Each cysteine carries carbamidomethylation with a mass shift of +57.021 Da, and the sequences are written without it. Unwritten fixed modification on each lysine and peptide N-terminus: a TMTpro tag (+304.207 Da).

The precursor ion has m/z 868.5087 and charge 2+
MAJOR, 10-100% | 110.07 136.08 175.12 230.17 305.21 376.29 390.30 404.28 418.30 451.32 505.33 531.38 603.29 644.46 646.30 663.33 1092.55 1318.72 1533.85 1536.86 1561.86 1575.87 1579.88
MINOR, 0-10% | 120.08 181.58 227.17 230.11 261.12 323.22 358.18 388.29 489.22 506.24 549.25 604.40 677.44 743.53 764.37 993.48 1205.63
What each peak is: imm(Y) at 136.08, y1 at 175.12, int. LI at 227.17, int. TQ at 230.11, int. PY at 261.12, intact tag at 305.21, int. PPY at 358.18, a1 at 390.30, b1 at 418.30, int. PPYM at 489.22, b2 at 531.38, y4-NH3 at 549.25, b3 at 644.46, y5-NH3 at 646.30, y5 at 663.33, b4 at 743.53, y6 at 764.37, y8 at 993.48, y9 at 1092.55, y10 at 1205.63, y11 at 1318.72
Likeliest peptide: ILIVTQTPPYMR (confidence 0.99)
PTMs: only the fixed ones
Molecular formula: C74[13C]7H135N17[15N]2O20S
Precursor error: +0.1 ppm
Taxon: Mus musculus
Residues whose order the peaks leave open: T5-Q6, P8-M11

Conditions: This one is from Mus musculus. Digested with trypsin. Data acquired on Orbitrap Fusion Lumos.